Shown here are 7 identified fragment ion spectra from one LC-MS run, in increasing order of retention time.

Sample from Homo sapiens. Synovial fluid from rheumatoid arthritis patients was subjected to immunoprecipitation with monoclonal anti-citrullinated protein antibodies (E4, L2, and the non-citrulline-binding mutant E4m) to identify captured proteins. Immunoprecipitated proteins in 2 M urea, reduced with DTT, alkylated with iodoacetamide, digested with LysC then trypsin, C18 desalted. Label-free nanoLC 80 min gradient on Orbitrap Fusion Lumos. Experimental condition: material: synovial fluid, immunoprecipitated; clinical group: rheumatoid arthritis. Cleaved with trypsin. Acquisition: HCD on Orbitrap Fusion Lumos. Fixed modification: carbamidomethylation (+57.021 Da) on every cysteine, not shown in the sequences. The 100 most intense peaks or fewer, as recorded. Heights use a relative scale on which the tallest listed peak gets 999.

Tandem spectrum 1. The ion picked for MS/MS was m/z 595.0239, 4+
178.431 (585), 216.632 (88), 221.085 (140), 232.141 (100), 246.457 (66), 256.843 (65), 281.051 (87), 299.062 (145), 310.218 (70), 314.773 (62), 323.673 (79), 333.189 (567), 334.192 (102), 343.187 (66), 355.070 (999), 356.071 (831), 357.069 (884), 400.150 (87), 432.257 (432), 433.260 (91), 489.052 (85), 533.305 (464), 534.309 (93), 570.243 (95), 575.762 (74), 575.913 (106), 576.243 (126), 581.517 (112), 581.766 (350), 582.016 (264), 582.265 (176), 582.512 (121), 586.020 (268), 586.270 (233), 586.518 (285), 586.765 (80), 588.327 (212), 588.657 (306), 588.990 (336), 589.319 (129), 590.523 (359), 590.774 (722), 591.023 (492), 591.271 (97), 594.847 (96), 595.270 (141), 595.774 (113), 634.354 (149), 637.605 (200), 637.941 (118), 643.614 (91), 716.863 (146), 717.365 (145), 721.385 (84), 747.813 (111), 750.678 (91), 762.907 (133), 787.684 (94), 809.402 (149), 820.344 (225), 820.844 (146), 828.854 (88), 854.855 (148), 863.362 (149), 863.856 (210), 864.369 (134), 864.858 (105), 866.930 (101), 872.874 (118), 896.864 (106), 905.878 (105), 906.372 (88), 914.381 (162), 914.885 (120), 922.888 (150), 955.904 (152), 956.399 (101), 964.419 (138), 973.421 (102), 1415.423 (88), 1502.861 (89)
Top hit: QCYHGNGQSYRGTFSTTVTGR
P(correct): 0.90
Could also be: none in contention
Peaks accounted for:
- 232.141: y2
- 333.189: y3
- 432.257: y4
- 216.632: y4++
- 533.305: y5
- 634.354: y6
- 721.385: y7
- 716.863: y13++
- 809.402: y15++
- 828.854: b14++
- 922.888: b16++
- 973.421: b17++
- 400.150: b7-H2O++
- 820.344: b14-NH3++
- 863.362: b15-H2O++
- 863.856: b15-NH3++
- 914.381: b16-NH3++
- 964.419: b17-H2O++
- 590.523: prec-H2O++++
- 590.774: prec-NH3++++
- 334.192: y3 M+1
- 433.260: y4 M+1
- 534.309: y5 M+1
- 591.023: prec-NH3++++ M+1
- 591.271: prec-NH3++++ M+2
- 717.365: y13++ M+1
- 820.844: b14-NH3++ M+1
- 914.885: b16-NH3++ M+1

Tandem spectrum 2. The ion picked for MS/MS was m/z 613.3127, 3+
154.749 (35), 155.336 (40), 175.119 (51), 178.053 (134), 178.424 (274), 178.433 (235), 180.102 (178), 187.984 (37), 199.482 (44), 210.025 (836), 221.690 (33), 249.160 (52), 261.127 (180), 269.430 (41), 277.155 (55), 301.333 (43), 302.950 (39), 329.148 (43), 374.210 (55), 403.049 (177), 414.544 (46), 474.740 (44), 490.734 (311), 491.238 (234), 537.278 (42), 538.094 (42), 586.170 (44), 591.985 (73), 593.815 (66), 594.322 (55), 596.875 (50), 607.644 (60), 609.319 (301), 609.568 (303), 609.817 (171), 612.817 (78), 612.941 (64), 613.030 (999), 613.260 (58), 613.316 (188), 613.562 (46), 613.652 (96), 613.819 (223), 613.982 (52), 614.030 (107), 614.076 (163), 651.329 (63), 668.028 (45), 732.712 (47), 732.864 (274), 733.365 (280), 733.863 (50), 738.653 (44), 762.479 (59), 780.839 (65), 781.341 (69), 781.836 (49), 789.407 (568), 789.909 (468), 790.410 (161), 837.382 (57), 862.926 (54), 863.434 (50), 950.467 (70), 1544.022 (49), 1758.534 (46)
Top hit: LM(ox)IYEVSNRPSGVSNR
P(correct): 0.90
Could also be: none in contention
Peaks accounted for:
- 175.119: y1
- 651.329: y12++
- 732.864: y13++
- 789.407: y14++
- 862.926: y15++
- 261.127: b2
- 374.210: b3
- 537.278: b4
- 591.985: prec-CH4SO+++
- 607.644: prec-NH3+++
- 613.316: prec+++
- 613.652: prec+++ M+1
- 613.982: prec+++ M+2
- 733.365: y13++ M+1
- 733.863: y13++ M+2
- 789.909: y14++ M+1
- 790.410: y14++ M+2
- 863.434: y15++ M+1

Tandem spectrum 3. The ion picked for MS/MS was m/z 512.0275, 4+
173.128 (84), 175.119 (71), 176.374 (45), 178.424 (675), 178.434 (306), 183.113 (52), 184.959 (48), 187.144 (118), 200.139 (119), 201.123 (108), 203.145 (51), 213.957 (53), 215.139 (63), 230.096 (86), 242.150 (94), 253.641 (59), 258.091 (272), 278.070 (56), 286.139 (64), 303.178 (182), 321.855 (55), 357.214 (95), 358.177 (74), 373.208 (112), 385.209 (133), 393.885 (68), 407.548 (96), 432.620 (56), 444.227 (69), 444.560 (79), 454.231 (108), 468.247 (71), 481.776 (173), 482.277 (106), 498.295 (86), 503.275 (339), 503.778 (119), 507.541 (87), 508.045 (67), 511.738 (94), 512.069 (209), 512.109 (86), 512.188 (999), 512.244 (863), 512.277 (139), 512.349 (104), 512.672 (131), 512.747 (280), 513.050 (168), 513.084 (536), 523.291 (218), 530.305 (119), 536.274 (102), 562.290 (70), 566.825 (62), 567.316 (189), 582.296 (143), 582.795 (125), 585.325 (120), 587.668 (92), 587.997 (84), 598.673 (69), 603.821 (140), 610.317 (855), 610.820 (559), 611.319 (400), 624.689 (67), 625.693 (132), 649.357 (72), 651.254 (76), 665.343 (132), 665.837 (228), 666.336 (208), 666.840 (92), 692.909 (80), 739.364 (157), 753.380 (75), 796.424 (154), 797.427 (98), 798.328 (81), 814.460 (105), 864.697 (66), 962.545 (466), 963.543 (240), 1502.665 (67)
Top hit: LGDVISIQPCPDVKYGKR
P(correct): 0.90
Could also be: none in contention
Peaks accounted for:
- 175.119: y1
- 523.291: y4
- 962.545: y8
- 481.776: y8++
- 610.317: y10++
- 286.139: b3
- 385.209: b4
- 498.295: b5
- 585.325: b6
- 253.641: y4-NH3++
- 665.343: y11-H2O++
- 665.837: y11-NH3++
- 567.316: b6-H2O
- 753.380: b14-NH3++
- 357.214: a4
- 482.277: y8++ M+1
- 610.820: y10++ M+1
- 611.319: y10++ M+2
- 666.336: y11-NH3++ M+1
- 666.840: y11-NH3++ M+2
- 963.543: y8 M+1
Probable co-eluting peptide: QVFLYPEK (2+, m/z 512.28): y3 373.208, y4 536.274, y5 649.357, y6 796.424

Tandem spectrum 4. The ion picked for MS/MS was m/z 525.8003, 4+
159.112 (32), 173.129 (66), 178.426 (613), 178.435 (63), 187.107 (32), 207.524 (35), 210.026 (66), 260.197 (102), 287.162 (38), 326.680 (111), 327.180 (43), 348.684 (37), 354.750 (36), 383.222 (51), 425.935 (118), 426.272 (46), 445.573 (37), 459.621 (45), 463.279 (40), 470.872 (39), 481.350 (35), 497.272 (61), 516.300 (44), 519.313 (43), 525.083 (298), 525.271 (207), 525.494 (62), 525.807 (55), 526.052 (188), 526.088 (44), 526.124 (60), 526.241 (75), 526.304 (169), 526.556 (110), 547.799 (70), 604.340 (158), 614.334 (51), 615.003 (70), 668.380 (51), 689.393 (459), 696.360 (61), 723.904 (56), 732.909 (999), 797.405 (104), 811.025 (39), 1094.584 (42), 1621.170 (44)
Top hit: RSASLHLPKLSITGTYDLK
P(correct): 0.90
Could also be: none in contention
Peaks accounted for:
- 260.197: y2
- 696.360: y6
- 348.684: y6++
- 797.405: y7
- 668.380: y12++
- 326.680: b6++
- 383.222: b7++
- 614.334: b17+++
- 327.180: b6++ M+1

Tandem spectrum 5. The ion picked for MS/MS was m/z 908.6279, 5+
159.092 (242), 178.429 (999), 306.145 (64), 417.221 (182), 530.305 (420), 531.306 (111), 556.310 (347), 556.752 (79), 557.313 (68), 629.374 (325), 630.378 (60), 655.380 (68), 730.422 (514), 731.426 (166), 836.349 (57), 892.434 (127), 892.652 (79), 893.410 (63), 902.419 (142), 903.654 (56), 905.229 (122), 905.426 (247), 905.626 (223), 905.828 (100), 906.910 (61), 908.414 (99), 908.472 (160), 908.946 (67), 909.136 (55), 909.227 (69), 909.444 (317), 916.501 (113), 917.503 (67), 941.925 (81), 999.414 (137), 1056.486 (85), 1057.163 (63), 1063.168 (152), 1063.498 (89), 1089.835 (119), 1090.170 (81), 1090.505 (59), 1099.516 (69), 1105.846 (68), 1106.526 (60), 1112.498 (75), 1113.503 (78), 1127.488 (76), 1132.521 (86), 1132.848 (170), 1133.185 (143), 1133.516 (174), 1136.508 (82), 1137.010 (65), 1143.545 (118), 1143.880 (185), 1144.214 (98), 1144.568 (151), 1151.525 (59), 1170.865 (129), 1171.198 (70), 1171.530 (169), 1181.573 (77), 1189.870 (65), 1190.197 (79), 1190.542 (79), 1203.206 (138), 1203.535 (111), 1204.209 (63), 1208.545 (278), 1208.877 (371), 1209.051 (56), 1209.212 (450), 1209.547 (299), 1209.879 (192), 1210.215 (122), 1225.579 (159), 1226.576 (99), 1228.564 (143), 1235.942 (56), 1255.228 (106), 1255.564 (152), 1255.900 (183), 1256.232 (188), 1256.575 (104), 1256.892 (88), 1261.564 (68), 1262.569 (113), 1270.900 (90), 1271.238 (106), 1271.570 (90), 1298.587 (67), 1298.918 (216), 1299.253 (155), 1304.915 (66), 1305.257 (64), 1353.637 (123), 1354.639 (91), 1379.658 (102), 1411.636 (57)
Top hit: KGGETSEM(ox)YLIQPDSSVKPYRVYCDMNTENGGWTVIQNR
P(correct): 0.90
Could also be: none in contention
Peaks accounted for:
- 417.221: y3
- 530.305: y4
- 629.374: y5
- 730.422: y6
- 916.501: y7
- 836.349: b8
- 999.414: b9
- 1112.498: b10
- 556.752: b10++
- 1225.579: b11
- 1353.637: b12
- 1132.521: b29+++
- 1208.545: b32+++
- 905.229: prec-NH3^5
- 159.092: imm(W)
- 531.306: y4 M+1
- 630.378: y5 M+1
- 731.426: y6 M+1
- 905.426: prec-NH3^5 M+1
- 905.626: prec-NH3^5 M+2
- 905.828: prec-NH3^5 M+3
- 917.503: y7 M+1
- 1113.503: b10 M+1
- 1132.848: b29+++ M+1
- 1133.185: b29+++ M+2
- 1133.516: b29+++ M+3
- 1208.877: b32+++ M+1
- 1209.212: b32+++ M+2
- 1209.547: b32+++ M+3
- 1226.576: b11 M+1
- 1354.639: b12 M+1

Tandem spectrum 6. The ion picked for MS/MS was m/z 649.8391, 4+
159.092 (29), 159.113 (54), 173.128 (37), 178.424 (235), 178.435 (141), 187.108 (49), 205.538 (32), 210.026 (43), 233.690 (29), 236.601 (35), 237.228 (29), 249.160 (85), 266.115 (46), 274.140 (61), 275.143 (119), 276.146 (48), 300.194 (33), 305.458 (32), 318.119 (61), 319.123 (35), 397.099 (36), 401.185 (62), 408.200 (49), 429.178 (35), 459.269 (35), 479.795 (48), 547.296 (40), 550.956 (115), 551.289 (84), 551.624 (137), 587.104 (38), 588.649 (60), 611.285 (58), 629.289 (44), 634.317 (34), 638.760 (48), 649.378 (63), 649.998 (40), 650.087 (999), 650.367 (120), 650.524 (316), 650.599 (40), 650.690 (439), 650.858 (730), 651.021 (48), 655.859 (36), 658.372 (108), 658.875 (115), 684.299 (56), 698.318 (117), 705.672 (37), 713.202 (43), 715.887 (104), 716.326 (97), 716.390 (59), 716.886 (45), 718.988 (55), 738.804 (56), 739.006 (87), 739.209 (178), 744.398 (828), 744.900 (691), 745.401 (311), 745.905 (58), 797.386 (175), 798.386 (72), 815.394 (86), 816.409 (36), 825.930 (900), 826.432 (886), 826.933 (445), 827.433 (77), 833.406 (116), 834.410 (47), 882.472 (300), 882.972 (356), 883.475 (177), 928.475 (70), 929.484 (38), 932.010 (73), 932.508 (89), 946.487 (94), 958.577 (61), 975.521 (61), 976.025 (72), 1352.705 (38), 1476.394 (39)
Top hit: EGPYSISVLYGDEEVPRSPFKVK
P(correct): 0.90
Could also be: none in contention
Peaks accounted for:
- 958.577: y8
- 479.795: y8++
- 658.372: y11++
- 715.887: y12++
- 744.398: y13++
- 825.930: y14++
- 550.956: y14+++
- 882.472: y15++
- 588.649: y15+++
- 932.010: y16++
- 975.521: y17++
- 833.406: b8
- 946.487: b9
- 266.115: b3-H2O
- 429.178: b4-H2O
- 629.289: b6-H2O
- 716.326: b7-H2O
- 815.394: b8-H2O
- 928.475: b9-H2O
- 159.113: internal SV-CO
- 187.108: internal SV
- 300.194: internal ISV
- 551.289: y14+++ M+1
- 551.624: y14+++ M+2
- 658.875: y11++ M+1
- 716.390: y12++ M+1
- 716.886: y12++ M+2
- 744.900: y13++ M+1
- 745.401: y13++ M+2
- 745.905: y13++ M+3
- 826.432: y14++ M+1
- 826.933: y14++ M+2
- 827.433: y14++ M+3
- 834.410: b8 M+1
- 882.972: y15++ M+1
- 883.475: y15++ M+2
- 929.484: b9-H2O M+1
- 932.508: y16++ M+1
- 976.025: y17++ M+1

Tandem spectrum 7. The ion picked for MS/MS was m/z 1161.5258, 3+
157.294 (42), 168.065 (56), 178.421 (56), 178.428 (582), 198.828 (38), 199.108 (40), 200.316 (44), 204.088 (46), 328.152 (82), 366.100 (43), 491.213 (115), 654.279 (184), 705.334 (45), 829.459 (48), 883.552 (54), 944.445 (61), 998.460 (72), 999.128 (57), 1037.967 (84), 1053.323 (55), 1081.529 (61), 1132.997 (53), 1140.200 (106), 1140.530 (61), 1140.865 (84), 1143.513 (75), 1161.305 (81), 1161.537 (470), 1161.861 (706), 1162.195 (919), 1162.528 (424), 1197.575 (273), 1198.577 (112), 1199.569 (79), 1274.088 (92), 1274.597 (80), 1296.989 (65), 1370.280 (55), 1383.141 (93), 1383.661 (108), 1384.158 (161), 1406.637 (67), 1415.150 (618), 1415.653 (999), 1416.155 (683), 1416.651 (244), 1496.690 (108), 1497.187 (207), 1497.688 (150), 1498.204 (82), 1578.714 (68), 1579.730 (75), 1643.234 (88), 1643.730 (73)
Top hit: TPEYYPNAGLIM(ox)NYCRNPDPVAAPYCYTR
P(correct): 0.90
Could also be: none in contention
Peaks accounted for:
- 1197.575: y10
- 705.334: y12++
- 1274.088: y21++
- 1415.150: y24++
- 1496.690: y25++
- 199.108: b2
- 328.152: b3
- 491.213: b4
- 654.279: b5
- 1143.513: b19++
- 1406.637: y24-NH3++
- 1140.200: prec-CH4SO+++
- 1140.530: prec-CH4SO+++ M+1
- 1140.865: prec-CH4SO+++ M+2
- 1198.577: y10 M+1
- 1274.597: y21++ M+1
- 1415.653: y24++ M+1
- 1416.155: y24++ M+2
- 1416.651: y24++ M+3
- 1497.187: y25++ M+1
- 1497.688: y25++ M+2